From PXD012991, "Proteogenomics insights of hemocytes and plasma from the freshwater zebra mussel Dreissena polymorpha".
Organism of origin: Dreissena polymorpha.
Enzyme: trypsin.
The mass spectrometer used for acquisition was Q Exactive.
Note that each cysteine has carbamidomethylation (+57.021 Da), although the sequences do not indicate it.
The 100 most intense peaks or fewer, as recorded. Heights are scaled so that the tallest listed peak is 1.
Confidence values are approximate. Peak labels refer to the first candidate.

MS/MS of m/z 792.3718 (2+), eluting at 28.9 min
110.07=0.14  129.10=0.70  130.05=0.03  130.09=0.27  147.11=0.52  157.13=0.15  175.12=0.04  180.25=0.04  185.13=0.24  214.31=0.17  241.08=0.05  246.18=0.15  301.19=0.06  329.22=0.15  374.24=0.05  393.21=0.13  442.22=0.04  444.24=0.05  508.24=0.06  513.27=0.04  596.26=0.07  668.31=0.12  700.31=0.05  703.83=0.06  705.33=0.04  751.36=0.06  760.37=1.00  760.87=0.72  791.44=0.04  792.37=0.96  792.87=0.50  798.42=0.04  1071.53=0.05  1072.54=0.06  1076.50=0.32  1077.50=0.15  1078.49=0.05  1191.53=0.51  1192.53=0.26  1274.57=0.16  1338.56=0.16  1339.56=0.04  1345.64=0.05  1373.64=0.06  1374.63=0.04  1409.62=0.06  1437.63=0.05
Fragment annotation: 147.11: y1 +K, 246.18: y2 +V, 393.21: y3 +M(ox), 508.24: y4 +D, 700.31: y11 2+, 185.13: b2 +LA, 442.22: b4 +EQ, 513.27: b5 +A, 798.42: b7 +ER, 1076.50: b9 +YD, 1191.53: b10 +D, 596.26: b10 2+, 1338.56: b11 +M(ox), 1437.63: b12 +V, 129.10: y1-H2O, 130.09: y1-NH3, 329.22: y3-CH4SO, 444.24: y4-CH4SO, 1274.57: b11-CH4SO, 1373.64: b12-CH4SO, 157.13: a2, 760.37: precursor-CH4SO 2+, 792.37: precursor 2+, 760.87: precursor-CH4SO 2+ isotope, 792.87: precursor 2+ isotope, 1077.50: b9 isotope, 1192.53: b10 isotope, 1339.56: b11 isotope
Matches:
- LAEQAERYDDM(ox)VK [99%]
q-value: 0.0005
Order taken from the database: L1-A2, E3-Q4, E6-R7, Y8-D9